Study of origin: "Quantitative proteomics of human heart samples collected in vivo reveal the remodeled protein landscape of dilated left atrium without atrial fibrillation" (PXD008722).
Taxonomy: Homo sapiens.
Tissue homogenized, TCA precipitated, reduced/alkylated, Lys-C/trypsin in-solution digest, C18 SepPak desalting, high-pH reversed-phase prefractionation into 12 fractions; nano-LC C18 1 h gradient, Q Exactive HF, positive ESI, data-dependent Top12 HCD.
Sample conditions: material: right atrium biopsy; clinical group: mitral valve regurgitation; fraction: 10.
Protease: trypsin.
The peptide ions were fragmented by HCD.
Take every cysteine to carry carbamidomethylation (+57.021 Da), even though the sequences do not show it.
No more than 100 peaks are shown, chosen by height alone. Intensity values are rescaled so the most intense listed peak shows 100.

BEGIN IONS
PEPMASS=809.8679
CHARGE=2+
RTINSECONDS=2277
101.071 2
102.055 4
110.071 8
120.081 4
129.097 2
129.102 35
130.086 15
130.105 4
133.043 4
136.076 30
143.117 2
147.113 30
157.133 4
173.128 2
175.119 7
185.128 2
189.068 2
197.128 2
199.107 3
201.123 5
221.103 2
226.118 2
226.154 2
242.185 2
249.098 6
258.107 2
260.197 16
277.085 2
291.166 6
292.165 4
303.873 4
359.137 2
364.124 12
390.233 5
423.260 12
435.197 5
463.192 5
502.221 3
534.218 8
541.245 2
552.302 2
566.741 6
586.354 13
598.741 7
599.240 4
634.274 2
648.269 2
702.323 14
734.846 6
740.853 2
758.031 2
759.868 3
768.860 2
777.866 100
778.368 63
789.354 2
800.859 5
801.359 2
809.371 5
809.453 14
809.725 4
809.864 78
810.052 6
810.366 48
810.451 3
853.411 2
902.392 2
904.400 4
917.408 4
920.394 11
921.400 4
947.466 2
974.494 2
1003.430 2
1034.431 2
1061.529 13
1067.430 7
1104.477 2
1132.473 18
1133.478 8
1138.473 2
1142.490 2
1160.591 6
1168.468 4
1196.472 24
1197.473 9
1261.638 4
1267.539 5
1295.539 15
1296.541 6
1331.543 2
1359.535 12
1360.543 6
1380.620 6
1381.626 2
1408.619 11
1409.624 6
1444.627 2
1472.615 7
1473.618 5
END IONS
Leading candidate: GMLREDSMM(ox)EYLK (near certain, 98%)
Modified residues: oxidation on M9
Calculated monoisotopic mass: 1617.7201 Da
Error: +0.7 ppm
Share of listed intensity explained: 73%
Cleavages seen: 8 of 12
Species: Homo sapiens
Measured neutral mass: 1617.721 Da
Order taken from the database: G1-M2, L3-D6
Assigned peaks: 102.055 immonium E, 129.102 y1-H2O, 130.086 y1-NH3, 130.105 y1-H2O isotope, 136.076 immonium Y, 147.113 y1, 189.068 b2, 242.185 y2-H2O, 260.197 y2, 423.260 y3, 534.218 b9++, 552.302 y4, 598.741 b10++, 599.240 b10++ isotope, 702.323 b6, 777.866 precursor-CH4SO++, 778.368 precursor-CH4SO++ isotope, 789.354 b7, 800.859 precursor-H2O++, 801.359 precursor-H2O++ isotope, 809.864 precursor++, 810.366 precursor++ isotope, 853.411 y7-CH4SO, 902.392 b8-H2O, 917.408 y7, 920.394 b8, 921.400 b8 isotope, 1003.430 b9-CH4SO, 1067.430 b9, 1132.473 b10-CH4SO, 1133.478 b10-CH4SO isotope, 1196.472 b10, 1197.473 b10 isotope, 1295.539 b11-CH4SO, 1296.541 b11-CH4SO isotope, 1331.543 a11, 1359.535 b11, 1360.543 b11 isotope, 1408.619 b12-CH4SO, 1409.624 b12-CH4SO isotope, 1444.627 a12, 1472.615 b12, 1473.618 b12 isotope